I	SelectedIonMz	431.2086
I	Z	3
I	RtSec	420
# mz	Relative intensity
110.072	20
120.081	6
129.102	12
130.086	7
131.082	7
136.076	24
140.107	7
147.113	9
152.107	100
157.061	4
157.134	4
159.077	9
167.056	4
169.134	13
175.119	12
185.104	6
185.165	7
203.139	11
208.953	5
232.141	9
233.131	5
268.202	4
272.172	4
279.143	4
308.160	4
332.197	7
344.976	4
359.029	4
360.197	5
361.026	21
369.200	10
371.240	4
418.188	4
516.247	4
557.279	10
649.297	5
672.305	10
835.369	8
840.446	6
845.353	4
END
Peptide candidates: {"M(+15.99)LK(+68.03)YDSTHGR": 0.90}
Mods: oxidation on M1 and crotonylation on K3 | Chemical formula: C55H86N16O18S | Calculated mass: 1290.6027 Da | Explained intensity: 31% | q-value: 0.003 | Observed mass: 1290.604 Da | Specificity: one end was not made by the enzyme
Ion assignments: y1 (175.12), y2 (232.14), y3 (369.20), y3^2 (185.10), y5 (557.28), y5^2 (279.14), y6 (672.31), y7 (835.37), y7^2 (418.19), y8^2 (516.25), a2 (233.13), immonium H (110.07), immonium Y (136.08)

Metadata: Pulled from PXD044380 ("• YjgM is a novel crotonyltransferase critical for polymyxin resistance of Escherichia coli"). The sample is from Escherichia coli. Experimental condition: material: whole-cell protein; genotype: wild type; extract: crotonyl-lysine peptide enrichment. Digestion was done with trypsin. Mass spectrometer Q Exactive, fragmentation HCD.